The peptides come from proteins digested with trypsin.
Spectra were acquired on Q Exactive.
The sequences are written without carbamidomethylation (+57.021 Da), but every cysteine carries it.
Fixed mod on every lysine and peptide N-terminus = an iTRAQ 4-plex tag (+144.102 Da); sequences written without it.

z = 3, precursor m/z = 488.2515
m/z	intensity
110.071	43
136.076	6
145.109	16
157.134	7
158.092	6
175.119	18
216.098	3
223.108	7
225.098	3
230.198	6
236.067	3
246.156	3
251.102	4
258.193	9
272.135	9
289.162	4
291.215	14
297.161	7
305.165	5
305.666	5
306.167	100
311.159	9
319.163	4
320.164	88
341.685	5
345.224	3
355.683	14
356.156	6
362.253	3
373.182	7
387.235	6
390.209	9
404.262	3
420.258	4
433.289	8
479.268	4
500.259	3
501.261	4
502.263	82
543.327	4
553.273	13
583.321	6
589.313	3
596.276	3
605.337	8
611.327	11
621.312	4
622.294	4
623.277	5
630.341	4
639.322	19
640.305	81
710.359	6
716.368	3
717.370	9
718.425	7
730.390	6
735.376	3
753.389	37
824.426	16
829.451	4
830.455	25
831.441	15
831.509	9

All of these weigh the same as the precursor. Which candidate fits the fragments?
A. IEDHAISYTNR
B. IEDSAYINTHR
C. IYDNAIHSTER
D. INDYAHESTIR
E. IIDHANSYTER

Candidate A.

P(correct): 99%
Ion assignments:
* 110.071 = imm H
* 136.076 = imm Y
* 145.109 = tag ion
* 158.092 = y1-NH3
* 175.119 = y1
* 216.098 = internal TN
* 223.108 = internal SY-CO
* 230.198 = a1
* 251.102 = internal SY
* 258.193 = b1
* 272.135 = y2-NH3
* 289.162 = y2
* 311.159 = b4-H2O(2+)
* 320.164 = b4(2+)
* 355.683 = b5(2+)
* 373.182 = y3-NH3
* 387.235 = b2
* 390.209 = y3
* 502.263 = b3
* 553.273 = y4
* 611.327 = a4
* 621.312 = b4-H2O
* 622.294 = y5-H2O
* 623.277 = y5-NH3
* 639.322 = b4
* 640.305 = y5
* 710.359 = b5
* 735.376 = y6-H2O
* 753.389 = y6
* 824.426 = y7